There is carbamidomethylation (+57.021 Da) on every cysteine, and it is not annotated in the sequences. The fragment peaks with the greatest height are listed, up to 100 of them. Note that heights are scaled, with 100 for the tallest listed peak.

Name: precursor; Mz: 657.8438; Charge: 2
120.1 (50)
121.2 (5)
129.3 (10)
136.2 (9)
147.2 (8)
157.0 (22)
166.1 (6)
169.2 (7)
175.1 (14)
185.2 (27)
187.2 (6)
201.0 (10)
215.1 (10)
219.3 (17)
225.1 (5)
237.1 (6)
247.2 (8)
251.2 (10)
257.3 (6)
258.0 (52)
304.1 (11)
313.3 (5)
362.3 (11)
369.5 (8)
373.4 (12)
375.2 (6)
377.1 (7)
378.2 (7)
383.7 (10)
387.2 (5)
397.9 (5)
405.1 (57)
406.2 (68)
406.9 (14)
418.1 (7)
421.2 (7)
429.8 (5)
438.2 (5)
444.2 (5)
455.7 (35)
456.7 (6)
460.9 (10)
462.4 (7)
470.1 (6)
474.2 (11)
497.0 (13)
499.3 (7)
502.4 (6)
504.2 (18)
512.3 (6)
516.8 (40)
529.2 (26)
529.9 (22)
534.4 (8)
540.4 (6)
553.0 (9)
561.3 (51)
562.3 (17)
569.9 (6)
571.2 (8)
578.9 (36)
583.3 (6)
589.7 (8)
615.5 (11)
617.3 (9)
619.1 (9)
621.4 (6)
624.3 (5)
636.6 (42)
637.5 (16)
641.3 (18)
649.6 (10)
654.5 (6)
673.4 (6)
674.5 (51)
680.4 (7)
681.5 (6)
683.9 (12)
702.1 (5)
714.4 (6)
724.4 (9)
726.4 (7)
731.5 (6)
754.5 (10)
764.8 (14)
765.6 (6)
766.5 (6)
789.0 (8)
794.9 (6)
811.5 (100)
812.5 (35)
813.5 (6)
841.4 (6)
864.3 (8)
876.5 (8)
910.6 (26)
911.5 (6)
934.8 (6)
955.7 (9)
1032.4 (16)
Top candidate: (+43.01)-DVFVHISAVER
Probability: 65%
Competing matches: none in contention
Fragment annotation:
120.1 → immonium F
157.0 → y1-H2O
175.1 → y1
258.0 → b2
304.1 → y2
377.1 → a3
387.2 → b3-H2O
405.1 → b3
406.2 → y7^2
455.7 → y8^2
474.2 → y4
504.2 → b4
529.2 → y9^2
561.3 → y5
562.3 → y5 isotope
578.9 → y10^2
641.3 → b5
674.5 → y6
754.5 → b6
811.5 → y7
812.5 → y7 isotope
841.4 → b7
910.6 → y8
911.5 → y8 isotope

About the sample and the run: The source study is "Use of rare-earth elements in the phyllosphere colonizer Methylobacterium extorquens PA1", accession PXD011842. The sample was sourced from Methylorubrum extorquens PA1. Cleaved with trypsin. Fragmentation: HCD; instrument: Orbitrap Fusion. The fragment scans are low resolution (about ±0.5 m/z).